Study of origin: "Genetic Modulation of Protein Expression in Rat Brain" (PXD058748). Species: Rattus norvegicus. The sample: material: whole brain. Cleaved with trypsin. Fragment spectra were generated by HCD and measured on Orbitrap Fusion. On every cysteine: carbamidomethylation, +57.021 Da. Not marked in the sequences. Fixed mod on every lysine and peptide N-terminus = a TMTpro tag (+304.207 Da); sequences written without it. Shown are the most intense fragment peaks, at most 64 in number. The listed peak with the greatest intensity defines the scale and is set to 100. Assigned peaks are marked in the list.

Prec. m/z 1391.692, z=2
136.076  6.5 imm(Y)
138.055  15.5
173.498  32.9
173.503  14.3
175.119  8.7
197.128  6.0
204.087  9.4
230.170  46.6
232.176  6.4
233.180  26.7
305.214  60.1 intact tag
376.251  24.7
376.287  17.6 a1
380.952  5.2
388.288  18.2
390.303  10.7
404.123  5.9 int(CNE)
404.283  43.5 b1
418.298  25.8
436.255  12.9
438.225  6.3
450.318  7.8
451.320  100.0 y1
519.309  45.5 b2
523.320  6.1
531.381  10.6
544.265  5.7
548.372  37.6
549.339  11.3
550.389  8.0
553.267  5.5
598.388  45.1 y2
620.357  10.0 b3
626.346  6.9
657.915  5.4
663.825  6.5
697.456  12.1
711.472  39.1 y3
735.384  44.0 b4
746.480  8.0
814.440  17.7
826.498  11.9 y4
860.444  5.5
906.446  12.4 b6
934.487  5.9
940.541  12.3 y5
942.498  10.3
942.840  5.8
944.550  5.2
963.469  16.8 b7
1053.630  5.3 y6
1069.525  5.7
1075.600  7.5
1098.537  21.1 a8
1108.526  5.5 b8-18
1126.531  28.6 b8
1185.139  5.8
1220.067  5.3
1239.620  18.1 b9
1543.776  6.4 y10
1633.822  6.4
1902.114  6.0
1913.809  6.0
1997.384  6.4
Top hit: VDTDGNGYISCNELNDLFK, secure
Modifications: only the fixed ones
Monoisotopic mass: 2781.3777 Da
Share of listed intensity explained: 53%
Bond coverage: 14 of 18
Protein match: Lymphocyte cytosolic protein 1 (Lcp1, A0A8I6G984)
Protein's organism: Rattus norvegicus
Precursor neutral mass: 2781.369 Da
Stretches of unproven order: G5-N6, S10-E13